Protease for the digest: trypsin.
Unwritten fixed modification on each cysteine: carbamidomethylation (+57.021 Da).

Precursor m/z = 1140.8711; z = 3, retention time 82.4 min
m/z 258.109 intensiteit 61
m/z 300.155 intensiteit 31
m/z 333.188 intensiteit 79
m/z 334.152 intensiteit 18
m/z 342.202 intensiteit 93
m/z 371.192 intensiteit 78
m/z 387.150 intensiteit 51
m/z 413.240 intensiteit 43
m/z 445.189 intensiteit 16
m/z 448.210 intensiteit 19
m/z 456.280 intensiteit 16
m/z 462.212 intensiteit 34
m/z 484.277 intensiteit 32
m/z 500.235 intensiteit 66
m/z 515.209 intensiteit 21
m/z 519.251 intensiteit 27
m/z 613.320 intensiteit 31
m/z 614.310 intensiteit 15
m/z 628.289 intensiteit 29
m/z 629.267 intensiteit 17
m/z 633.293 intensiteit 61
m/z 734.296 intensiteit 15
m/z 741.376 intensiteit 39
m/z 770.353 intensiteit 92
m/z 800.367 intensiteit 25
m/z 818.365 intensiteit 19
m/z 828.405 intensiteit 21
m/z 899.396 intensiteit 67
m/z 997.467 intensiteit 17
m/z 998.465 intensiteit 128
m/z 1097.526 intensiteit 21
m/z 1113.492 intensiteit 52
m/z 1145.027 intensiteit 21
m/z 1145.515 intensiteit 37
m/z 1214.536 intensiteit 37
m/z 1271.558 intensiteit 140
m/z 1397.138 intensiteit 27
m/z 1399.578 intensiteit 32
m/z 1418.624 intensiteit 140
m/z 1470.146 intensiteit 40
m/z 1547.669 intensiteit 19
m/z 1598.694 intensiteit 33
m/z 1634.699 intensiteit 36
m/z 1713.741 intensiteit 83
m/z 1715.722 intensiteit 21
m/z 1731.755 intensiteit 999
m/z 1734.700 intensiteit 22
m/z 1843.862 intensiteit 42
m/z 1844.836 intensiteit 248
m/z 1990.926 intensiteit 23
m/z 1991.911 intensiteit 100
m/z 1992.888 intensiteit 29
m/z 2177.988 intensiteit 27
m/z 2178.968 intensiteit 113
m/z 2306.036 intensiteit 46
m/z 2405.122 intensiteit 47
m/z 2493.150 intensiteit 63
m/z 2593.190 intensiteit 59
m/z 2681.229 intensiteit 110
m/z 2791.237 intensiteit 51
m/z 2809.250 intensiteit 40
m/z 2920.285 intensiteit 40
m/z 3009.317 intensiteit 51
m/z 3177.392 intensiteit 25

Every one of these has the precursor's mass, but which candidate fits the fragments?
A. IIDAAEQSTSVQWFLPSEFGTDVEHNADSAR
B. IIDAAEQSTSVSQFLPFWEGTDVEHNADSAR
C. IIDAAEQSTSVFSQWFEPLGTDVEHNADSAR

The answer is A.

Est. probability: 99%
Fragment ions: int(EQ) 258.109, int(IDA) 300.155, y3 333.188, int(WF) 334.152, b3 342.202, int(IDAA) 371.192, int(DAAE) 387.150, b4 413.240, int(TDVE) 445.189, y4 448.210, a5 456.280, int(QWF) 462.212, b5 484.277, y5 519.251, b6 613.320, y6 633.293, b7 741.376, y7 770.353, b8 828.405, y8 899.396, y9 998.465, y10 1113.492, y11 1214.536, y12 1271.558, y13 1418.624, y14 1547.669, y15 1634.699, y16-H2O 1713.741, y16 1731.755, y17 1844.836, y18 1991.911, y19 2177.988, y20 2306.036, y21 2405.122, y23 2593.190, y25-NH3 2791.237, y26-NH3 2920.285, y29-NH3 3177.392